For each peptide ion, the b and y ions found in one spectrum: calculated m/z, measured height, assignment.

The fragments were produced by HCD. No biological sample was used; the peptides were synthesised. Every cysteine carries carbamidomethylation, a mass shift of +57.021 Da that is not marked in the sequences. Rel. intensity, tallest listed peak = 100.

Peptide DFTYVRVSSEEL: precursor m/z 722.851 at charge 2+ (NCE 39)
	132.102 (100) = y1
	261.145 (8) = y2
	263.103 (95) = b2
	364.150 (51) = b3
	527.214 (10) = b4
	626.282 (6) = b5
	782.383 (30) = b6
	819.421 (29) = y7
	881.452 (5) = b7
	918.489 (44) = y8
	968.484 (20) = b8
	1055.516 (7) = b9
	1081.552 (37) = y9
	1182.600 (37) = y10
	1184.558 (21) = b10
	1313.601 (5) = b11

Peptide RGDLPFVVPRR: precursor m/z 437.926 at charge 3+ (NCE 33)
	166.114 (1) = y2++
	175.119 (84) = y1
	214.130 (2) = b2
	214.640 (38) = y3++
	221.624 (1) = b4++
	264.174 (23) = y4++
	270.150 (45) = b5++
	313.708 (12) = y5++
	329.157 (68) = b3
	331.220 (3) = y2
	343.685 (3) = b6++
	387.243 (3) = y6++
	393.219 (3) = b7++
	428.273 (70) = y3
	435.769 (27) = y7++
	442.241 (100) = b4
	442.753 (1) = b8++
	492.311 (26) = y8++
	527.341 (16) = y4
	539.294 (1) = b5
	549.825 (2) = y9++
	569.330 (4) = b10++
	578.335 (22) = y10++
	626.410 (8) = y5
	686.362 (39) = b6
	773.478 (3) = y6
	785.430 (18) = b7
	870.531 (2) = y7
	884.499 (2) = b8
	981.552 (1) = b9

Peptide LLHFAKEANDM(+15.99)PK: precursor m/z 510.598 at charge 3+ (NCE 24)
	147.113 (2) = y1
	227.175 (14) = b2
	244.166 (5) = y2
	346.158 (2) = y6++
	355.721 (3) = b6++
	364.234 (19) = b3
	391.201 (4) = y3
	420.242 (3) = b7++
	455.761 (8) = b8++
	474.726 (5) = y8++
	506.228 (4) = y4
	510.245 (43) = y9++
	570.296 (5) = b10++
	582.340 (5) = b5
	583.779 (56) = y10++
	620.271 (6) = y5
	643.814 (6) = b11++
	652.309 (100) = y11++
	691.308 (10) = y6
	708.851 (11) = y12++
	710.435 (3) = b6
	820.351 (6) = y7
	839.477 (1) = b7
	1019.483 (2) = y9

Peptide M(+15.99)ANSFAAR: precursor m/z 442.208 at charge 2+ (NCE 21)
	175.119 (10) = y1
	219.080 (63) = b2
	232.634 (1) = y4++
	246.156 (17) = y2
	317.193 (30) = y3
	333.123 (15) = b3
	333.172 (2) = y6++
	420.155 (9) = b4
	464.262 (26) = y4
	551.294 (46) = y5
	567.223 (2) = b5
	638.260 (1) = b6
	665.337 (100) = y6
	736.374 (25) = y7

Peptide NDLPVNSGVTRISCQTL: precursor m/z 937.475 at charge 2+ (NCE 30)
	132.102 (7) = y1
	230.077 (66) = b2
	343.161 (47) = b3
	757.375 (9) = b14++
	766.398 (39) = y14++
	822.941 (9) = y15++
	877.456 (15) = y7
	978.504 (21) = y8
	1134.594 (18) = y10
	1221.626 (28) = y11
	1335.669 (48) = y12
	1353.712 (11) = b13
	1434.737 (12) = y13
	1531.790 (100) = y14

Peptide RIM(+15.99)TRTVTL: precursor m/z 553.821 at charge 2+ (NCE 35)
	132.102 (23) = y1
	233.150 (100) = y2
	337.692 (18) = b5++
	388.216 (10) = b6++
	437.750 (16) = b7++
	488.274 (50) = b8++
	589.367 (59) = y5
	674.377 (11) = b5
	690.414 (20) = y6
	837.450 (9) = y7
	950.534 (14) = y8

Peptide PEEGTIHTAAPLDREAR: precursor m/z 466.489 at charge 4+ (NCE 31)
	175.119 (21) = y1
	227.103 (37) = b2
	246.156 (34) = y2
	266.154 (37) = y4++
	356.145 (13) = b3
	382.682 (9) = b7++
	412.886 (27) = y11+++
	413.167 (6) = b4
	428.735 (17) = y7++
	433.206 (8) = b8++
	464.254 (21) = y8++
	499.773 (45) = y9++
	503.271 (8) = y14+++
	514.214 (9) = b5
	531.300 (7) = y4
	546.285 (7) = y15+++
	550.296 (100) = y10++
	589.299 (6) = y16+++
	618.826 (35) = y11++
	627.298 (10) = b6
	675.368 (14) = y12++
	754.402 (9) = y14++

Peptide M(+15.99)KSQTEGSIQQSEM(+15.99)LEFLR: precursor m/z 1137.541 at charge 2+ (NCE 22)
	175.119 (58) = y1
	276.138 (34) = b2
	288.203 (30) = y2
	435.271 (50) = y3
	564.314 (30) = y4
	677.398 (37) = y5
	721.319 (76) = b6
	824.433 (37) = y6
	978.456 (70) = b9
	1040.508 (54) = y8
	1106.515 (65) = b10
	1168.567 (69) = y9
	1296.625 (90) = y10
	1321.605 (40) = b12
	1553.763 (100) = y13
	1839.810 (53) = b16

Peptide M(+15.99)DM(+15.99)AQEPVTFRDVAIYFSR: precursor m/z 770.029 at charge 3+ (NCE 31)
	175.119 (3) = y1
	263.070 (15) = b2
	409.219 (1) = y3
	410.105 (16) = b3
	481.142 (5) = b4
	563.804 (2) = y9++
	572.283 (4) = y4
	609.201 (3) = b5
	637.338 (5) = y10++
	685.367 (2) = y5
	687.862 (13) = y11++
	737.396 (3) = y12++
	738.243 (2) = b6
	756.404 (5) = y6
	785.922 (100) = y13++
	850.444 (52) = y14++
	855.472 (3) = y7
	914.473 (48) = y15++
	949.992 (62) = y16++
	970.499 (3) = y8
	1023.509 (15) = y17++
	1081.023 (6) = y18++

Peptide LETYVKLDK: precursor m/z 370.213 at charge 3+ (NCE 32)
	147.113 (53) = y1
	243.134 (23) = b2
	252.163 (3) = y4++
	262.140 (76) = y2
	301.697 (4) = y5++
	344.182 (7) = b3
	375.224 (100) = y3
	383.229 (26) = y6++
	433.753 (20) = y7++
	498.274 (2) = y8++
	503.319 (92) = y4
	602.387 (81) = y5
	734.408 (1) = b6
	765.451 (33) = y6
	866.498 (5) = y7